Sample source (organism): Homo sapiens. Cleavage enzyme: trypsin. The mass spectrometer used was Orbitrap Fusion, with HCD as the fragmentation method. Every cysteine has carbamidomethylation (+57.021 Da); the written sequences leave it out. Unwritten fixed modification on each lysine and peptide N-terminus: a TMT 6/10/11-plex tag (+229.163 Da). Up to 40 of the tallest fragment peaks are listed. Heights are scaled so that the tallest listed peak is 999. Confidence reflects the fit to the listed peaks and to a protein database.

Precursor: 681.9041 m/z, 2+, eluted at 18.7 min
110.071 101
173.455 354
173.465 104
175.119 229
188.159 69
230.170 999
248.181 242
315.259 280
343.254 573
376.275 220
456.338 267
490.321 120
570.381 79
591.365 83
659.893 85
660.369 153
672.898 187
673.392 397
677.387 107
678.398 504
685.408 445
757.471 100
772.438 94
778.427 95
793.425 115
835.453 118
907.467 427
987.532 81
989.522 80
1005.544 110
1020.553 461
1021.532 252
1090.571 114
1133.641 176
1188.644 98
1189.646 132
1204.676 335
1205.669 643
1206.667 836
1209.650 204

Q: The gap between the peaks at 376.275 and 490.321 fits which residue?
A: A residue mass of 114.043, that of asparagine (N), matches the observed gap of 114.046.

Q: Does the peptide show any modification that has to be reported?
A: Negative.

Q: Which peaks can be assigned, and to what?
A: 230.170 is intact tag, 315.259 is a1, 343.254 is b1, 376.275 is y1, 456.338 is b2, 490.321 is y2, 570.381 is b3, 591.365 is y3, 672.898 is p-H2O 2+, 673.392 is p-NH3 2+, 678.398 is y4, 685.408 is b4, 772.438 is b5, 793.425 is y5, 907.467 is y6, 987.532 is b7, 1020.553 is y7

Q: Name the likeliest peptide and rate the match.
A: LINDSTNK (99%)

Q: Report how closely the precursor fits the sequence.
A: That is an error of +1.2 ppm, since the calculated m/z is 681.9033.

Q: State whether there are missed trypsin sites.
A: None were missed.

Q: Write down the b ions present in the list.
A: b1, b2, b3, b4, b5 and b7.